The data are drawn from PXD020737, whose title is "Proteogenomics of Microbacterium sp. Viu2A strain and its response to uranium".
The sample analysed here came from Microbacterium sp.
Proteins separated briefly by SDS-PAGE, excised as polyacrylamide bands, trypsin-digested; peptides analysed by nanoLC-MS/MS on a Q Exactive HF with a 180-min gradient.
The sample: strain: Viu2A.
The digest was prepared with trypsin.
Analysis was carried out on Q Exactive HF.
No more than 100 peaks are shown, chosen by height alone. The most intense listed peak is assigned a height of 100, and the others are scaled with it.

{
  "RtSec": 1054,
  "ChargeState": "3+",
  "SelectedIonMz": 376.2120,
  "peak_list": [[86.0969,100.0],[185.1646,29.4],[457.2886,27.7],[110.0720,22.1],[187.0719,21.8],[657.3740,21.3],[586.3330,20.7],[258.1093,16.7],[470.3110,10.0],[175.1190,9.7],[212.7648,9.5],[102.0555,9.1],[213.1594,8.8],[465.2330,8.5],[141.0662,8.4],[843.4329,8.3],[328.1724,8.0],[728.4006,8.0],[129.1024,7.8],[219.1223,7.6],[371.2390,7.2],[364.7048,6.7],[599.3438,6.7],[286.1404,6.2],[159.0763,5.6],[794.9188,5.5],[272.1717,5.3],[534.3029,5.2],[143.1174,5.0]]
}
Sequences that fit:
#1 IVADAAEGKRP | 0.99
Mods: none; Chemical formula: C48H83N15O16; Calculated mass: 1125.6142 Da; Matched intensity: 71%; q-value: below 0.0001; Measured neutral mass: 1125.614 Da; Stretches of unproven order: I1-V2, G8-K9, R10-P11
Ion assignments: immonium L/I = 86.0969; immonium E = 102.0555; internal AD-28 = 159.0763; a2 = 185.1646; internal AD = 187.0719; b2 = 213.1594; internal ADA = 258.1093; y2 = 272.1717; internal VAD = 286.1404; y7^2 = 364.7048; y4 = 457.2886; y5 = 586.3330; y6 = 657.3740; y7 = 728.4006; y8 = 843.4329